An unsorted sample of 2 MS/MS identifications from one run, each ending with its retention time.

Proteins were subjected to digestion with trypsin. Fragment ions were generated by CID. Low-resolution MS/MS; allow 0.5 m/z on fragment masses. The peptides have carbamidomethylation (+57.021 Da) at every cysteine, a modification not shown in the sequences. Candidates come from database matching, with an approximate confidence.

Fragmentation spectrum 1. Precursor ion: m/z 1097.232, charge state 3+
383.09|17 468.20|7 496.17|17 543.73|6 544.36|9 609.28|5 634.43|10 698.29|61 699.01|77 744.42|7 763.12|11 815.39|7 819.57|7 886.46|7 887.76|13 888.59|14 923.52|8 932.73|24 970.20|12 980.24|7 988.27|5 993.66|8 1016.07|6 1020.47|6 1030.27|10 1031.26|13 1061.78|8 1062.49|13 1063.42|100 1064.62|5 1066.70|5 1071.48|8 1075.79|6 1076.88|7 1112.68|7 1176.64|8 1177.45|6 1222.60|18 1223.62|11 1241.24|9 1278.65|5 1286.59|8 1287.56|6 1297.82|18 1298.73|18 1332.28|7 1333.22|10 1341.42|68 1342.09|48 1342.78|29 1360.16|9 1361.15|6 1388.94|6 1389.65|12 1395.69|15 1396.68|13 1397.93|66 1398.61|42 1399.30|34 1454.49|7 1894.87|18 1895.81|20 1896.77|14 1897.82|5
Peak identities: 544.36 (y5), 744.42 (y7 +AE), 815.39 (y8 +A), 886.46 (y9 +A), 543.73 (y11++ +SL), 1298.73 (y13 +PD), 1395.69 (y14 +P), 698.29 (y14++), 763.12 (y15++ +E), 819.57 (y16++ +L), 887.76 (y17++ +H), 923.52 (y18++ +A), 980.24 (y19++ +L), 1176.64 (y22++ +EYT), 1297.82 (y24++ +NQ), 1341.42 (y25++ +S), 1397.93 (y26++ +L), 1454.49 (y27++ +I), 993.66 (y28+++ +A), 383.09 (b4), 496.17 (b5 +I), 609.28 (b6 +L), 1894.87 (b17), 1332.28 (y25-H2O++), 468.20 (a5), 1396.68 (y14 isotope), 1895.81 (b17 isotope)
Shortlist:
#1 (pyro)-QAEAILSNQEYTLAHLEPPDSLAAAEAGIRK	99%
Recorded at 80.3 min

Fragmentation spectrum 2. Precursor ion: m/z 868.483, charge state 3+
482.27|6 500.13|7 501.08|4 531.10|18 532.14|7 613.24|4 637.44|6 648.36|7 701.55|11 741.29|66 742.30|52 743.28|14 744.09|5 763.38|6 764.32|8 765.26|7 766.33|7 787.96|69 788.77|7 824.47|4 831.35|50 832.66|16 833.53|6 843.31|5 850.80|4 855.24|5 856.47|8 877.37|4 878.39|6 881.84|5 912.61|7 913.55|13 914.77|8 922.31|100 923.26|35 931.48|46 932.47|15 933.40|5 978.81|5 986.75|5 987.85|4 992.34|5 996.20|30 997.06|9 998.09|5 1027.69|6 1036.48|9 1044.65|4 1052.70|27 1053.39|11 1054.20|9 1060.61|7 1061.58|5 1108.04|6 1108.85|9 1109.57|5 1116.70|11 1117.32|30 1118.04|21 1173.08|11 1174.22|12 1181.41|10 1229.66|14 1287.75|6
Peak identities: 648.36 (y5), 1060.61 (y9), 531.10 (y9++), 831.35 (y14++), 931.48 (y16++ +TV), 996.20 (y17++ +E), 1052.70 (y18++ +L), 1117.32 (y19++ +E), 1181.41 (y20++ +K), 787.96 (y20+++), 500.13 (b4), 613.24 (b5 +L), 843.31 (b7 +ET), 1173.08 (b20++), 1229.66 (b21++ +I), 482.27 (b4-H2O), 1061.58 (y9 isotope)
Shortlist:
#1 IEKELETVCNDVLALLDKFLIK	99%
Recorded at 106.1 min